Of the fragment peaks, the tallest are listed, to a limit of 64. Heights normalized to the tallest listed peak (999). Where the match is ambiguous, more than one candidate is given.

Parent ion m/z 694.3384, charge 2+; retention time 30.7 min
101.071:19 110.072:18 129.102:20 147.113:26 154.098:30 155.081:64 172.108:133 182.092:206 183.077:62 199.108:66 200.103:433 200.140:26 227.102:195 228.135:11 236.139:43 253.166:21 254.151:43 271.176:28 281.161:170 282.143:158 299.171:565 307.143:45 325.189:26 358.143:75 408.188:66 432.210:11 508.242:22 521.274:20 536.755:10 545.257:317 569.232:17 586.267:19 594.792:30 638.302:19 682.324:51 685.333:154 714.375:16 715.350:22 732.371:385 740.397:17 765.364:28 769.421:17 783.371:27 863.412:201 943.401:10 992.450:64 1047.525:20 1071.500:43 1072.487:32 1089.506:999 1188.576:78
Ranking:
  QAVPEMPNLTC[Carbamidomethyl]K (confidence 99%)
Modified residues: carbamidomethylation on C11
Calculated monoisotopic mass: 1386.6636 Da
Mass error: -0.9 ppm
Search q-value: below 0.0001
Measured neutral mass: 1386.662 Da
Order taken from the database: Q1-A2, P7-N8
Fragment assignments:
m/z 1089.51: y(9)
m/z 299.17: b(3)
m/z 200.10: b(2)
m/z 732.37: y(6)
m/z 545.26: y(9)++
m/z 182.09: b(2)-H2O
m/z 863.41: y(7)
m/z 227.10: internal PE
m/z 281.16: b(3)-H2O
m/z 282.14: b(3)-NH3
m/z 685.33: parent-H2O++
m/z 172.11: a(2)
m/z 1188.58: y(10)
m/z 358.14: internal PEM
m/z 408.19: y(3)
m/z 199.11: internal PE-CO
m/z 992.45: y(8)
m/z 183.08: b(2)-NH3
m/z 682.32: internal PEMPNL
m/z 307.14: y(2)
m/z 1071.50: y(9)-H2O
m/z 1072.49: y(9)-NH3
m/z 594.79: y(10)++
m/z 271.18: a(3)
m/z 325.19: internal PNL
m/z 200.14: internal NL-CO
m/z 147.11: y(1)
m/z 715.35: y(6)-NH3
m/z 508.24: b(5)-NH3
m/z 129.10: y(1)-H2O
m/z 521.27: y(4)
m/z 638.30: b(6)-H2O
m/z 101.07: a(1)
m/z 586.27: internal PNLTC[Carbamidomethyl]
m/z 432.21: y(7)++
m/z 228.14: internal NL

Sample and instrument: The biological material was derived from Nezara viridula. Sample conditions: material: salivary glands; sex and stage: mature female; extract: soluble protein extract, trypsin digest. The enzyme used for digestion was trypsin. Run on Q Exactive Plus.